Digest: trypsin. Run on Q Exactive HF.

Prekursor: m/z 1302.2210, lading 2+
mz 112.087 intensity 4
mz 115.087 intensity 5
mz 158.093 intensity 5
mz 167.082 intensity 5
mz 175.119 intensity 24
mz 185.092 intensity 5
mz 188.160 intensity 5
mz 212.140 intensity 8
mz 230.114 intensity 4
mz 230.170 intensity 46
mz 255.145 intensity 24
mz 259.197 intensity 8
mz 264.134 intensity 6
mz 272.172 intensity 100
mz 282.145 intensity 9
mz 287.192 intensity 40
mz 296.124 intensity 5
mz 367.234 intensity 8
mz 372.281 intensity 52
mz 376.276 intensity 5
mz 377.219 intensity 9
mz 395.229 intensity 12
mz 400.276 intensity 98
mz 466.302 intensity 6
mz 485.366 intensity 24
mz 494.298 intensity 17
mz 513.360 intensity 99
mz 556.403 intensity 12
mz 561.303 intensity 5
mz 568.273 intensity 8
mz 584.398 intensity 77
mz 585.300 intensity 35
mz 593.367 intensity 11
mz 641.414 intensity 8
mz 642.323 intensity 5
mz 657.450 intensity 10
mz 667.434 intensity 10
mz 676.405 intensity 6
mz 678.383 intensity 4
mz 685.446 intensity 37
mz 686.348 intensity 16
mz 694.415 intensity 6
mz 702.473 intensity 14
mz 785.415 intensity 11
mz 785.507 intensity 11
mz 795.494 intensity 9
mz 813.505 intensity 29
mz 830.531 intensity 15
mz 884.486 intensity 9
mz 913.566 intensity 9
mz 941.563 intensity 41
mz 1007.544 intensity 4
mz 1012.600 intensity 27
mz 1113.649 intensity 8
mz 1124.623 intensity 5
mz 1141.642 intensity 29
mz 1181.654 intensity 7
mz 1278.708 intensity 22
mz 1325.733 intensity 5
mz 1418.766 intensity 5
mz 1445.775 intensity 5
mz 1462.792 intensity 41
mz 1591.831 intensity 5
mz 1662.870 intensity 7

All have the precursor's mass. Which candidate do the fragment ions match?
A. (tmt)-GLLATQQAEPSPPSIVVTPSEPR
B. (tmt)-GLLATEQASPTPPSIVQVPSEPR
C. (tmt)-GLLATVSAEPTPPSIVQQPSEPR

Answer A: (tmt)-GLLATQQAEPSPPSIVVTPSEPR.

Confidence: very high, 99%
Annotated peaks: {"112.087": "imm R-17", "158.093": "y1-17", "167.082": "int PS-18", "175.119": "y1", "185.092": "int PS", "230.114": "int TQ", "230.170": "tag ion", "255.145": "y2-17", "259.197": "a1", "264.134": "int PSP-18", "272.172": "y2", "282.145": "int PSP", "287.192": "b1", "372.281": "a2", "395.229": "int PPSI", "400.276": "b2", "485.366": "a3", "494.298": "int PPSIV", "513.360": "b3", "556.403": "a4", "568.273": "y5-17", "584.398": "b4", "585.300": "y5", "593.367": "int PPSIVV", "657.450": "a5", "667.434": "b5-18", "685.446": "b5", "686.348": "y6", "785.415": "y7", "785.507": "a6", "795.494": "b6-18", "813.505": "b6", "884.486": "y8", "913.566": "a7", "941.563": "b7", "1012.600": "b8", "1113.649": "a9", "1124.623": "b9-17", "1141.642": "b9", "1181.654": "y11", "1278.708": "y12", "1325.733": "b11", "1445.775": "y14-17", "1462.792": "y14", "1591.831": "y15", "1662.870": "y16"}